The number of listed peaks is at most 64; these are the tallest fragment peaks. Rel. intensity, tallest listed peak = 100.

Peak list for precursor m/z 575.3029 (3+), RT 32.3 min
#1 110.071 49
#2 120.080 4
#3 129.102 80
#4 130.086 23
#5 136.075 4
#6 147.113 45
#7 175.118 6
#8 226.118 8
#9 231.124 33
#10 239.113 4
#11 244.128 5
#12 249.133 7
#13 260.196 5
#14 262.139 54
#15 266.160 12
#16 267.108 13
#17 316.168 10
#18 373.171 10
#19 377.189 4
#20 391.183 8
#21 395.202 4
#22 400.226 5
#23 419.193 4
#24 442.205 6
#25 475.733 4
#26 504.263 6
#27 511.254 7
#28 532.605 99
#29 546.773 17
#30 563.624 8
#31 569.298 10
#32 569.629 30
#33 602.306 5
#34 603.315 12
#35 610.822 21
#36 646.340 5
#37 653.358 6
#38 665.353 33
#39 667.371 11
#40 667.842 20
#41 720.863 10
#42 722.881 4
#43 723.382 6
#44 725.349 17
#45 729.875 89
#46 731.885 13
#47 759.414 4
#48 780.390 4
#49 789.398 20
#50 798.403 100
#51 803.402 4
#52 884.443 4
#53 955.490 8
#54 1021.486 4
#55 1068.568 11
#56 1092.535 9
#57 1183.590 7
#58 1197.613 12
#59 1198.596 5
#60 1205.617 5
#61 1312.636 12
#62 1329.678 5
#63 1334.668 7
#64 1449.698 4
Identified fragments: [(147.113, "y1 +K"), (262.139, "y2 +D"), (391.183, "y3 +E"), (504.263, "y4 +L"), (646.340, "y6 +AA"), (665.353, "y12++"), (729.875, "y13++ +E"), (798.403, "y14++ +H"), (532.605, "y14+++"), (266.160, "b2 +KH"), (395.202, "b3 +E"), (610.822, "b11++"), (731.885, "b13++ +LE"), (789.398, "b14++ +D"), (129.102, "y1-H2O"), (130.086, "y1-NH3"), (244.128, "y2-H2O"), (373.171, "y3-H2O"), (720.863, "y13-H2O++"), (249.133, "b2-NH3"), (377.189, "b3-H2O"), (602.306, "b11-NH3++"), (722.881, "b13-H2O++"), (780.390, "b14-H2O++"), (569.298, "prec-H2O+++"), (569.629, "prec-NH3+++"), (239.113, "HE-CO internal"), (267.108, "HE internal"), (110.071, "immonium H"), (723.382, "b13-H2O++ 13C")]
Possible identities:
1) KHEGLERDLAALEDK	99%
Formula: C73H122N22O26 | Calculated monoisotopic mass: 1722.8901 Da | Error: -1.8 ppm | Matched intensity: 73% | Bond coverage: 8 of 14

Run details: Organisms in this study: Homo sapiens and Mus musculus. Sample conditions: strain: C57BL/6; material: cerebellum; genotype: Sacs knockout; extract: whole tissue lysate (8 M urea); method: Orbitrap Exploris 480. Digestion: trypsin. Fragmentation mode: HCD.